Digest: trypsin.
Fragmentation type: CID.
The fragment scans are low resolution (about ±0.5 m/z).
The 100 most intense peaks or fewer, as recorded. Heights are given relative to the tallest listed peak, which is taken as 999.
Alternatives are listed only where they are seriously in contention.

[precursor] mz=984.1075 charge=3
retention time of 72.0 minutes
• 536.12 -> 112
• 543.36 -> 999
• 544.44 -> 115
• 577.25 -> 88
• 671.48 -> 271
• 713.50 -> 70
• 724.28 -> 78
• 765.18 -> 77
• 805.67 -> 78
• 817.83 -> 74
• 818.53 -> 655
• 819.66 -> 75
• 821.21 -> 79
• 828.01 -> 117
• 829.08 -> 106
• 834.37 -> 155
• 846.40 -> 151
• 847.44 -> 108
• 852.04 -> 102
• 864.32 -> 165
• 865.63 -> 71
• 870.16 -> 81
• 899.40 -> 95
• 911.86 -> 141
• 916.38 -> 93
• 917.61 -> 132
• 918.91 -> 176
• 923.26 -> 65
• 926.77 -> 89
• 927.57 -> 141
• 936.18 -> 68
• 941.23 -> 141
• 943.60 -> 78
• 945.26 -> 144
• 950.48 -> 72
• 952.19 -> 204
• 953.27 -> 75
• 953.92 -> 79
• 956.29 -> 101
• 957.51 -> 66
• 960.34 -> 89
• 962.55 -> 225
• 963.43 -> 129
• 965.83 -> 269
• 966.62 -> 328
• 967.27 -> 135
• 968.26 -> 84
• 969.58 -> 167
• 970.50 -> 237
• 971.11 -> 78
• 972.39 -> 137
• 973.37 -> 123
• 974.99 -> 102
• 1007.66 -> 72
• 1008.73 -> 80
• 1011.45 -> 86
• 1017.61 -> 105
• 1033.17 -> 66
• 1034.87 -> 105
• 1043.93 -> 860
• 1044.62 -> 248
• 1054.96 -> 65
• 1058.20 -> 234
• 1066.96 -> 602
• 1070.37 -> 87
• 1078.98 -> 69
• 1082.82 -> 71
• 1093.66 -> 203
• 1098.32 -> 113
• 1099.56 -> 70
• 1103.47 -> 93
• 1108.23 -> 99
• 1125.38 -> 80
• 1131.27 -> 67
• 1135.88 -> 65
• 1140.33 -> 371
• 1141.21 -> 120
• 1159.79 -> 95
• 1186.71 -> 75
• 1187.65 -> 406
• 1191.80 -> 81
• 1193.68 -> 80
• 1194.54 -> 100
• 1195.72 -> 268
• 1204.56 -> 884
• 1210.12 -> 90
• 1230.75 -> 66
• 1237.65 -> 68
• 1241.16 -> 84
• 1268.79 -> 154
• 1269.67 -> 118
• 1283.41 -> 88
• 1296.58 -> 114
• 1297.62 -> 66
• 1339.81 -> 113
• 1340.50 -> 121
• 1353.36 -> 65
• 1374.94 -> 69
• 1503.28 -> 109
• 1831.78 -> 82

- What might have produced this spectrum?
  1) GNELYSTVFSNAGYDNDDAVFQPSSPR (confident)

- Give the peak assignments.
    543.36 y5
  544.44 y5+i
  577.25 b5
  671.48 y6
  724.28 y13(2+)
  818.53 y7
  819.66 y7+i
  834.37 y15(2+)
  846.40 b8-H2O
  864.32 b8
  870.16 y16(2+)
  917.61 y8
  970.50 y18(2+) or y9-H2O
  1008.73 b19-H2O(2+)
  1011.45 b9
  1017.61 b19(2+)
  1043.93 y19(2+)
  1058.20 b20-H2O(2+)
  1066.96 b20(2+)
  1093.66 y20(2+)
  1103.47 y10
  1140.33 b21(2+)
  1187.65 y22(2+)
  1194.54 b11-H2O
  1195.72 b22-H2O(2+) or b11-NH3
  1204.56 b22(2+)
  1296.58 b24(2+)
  1340.50 b13 or b25(2+)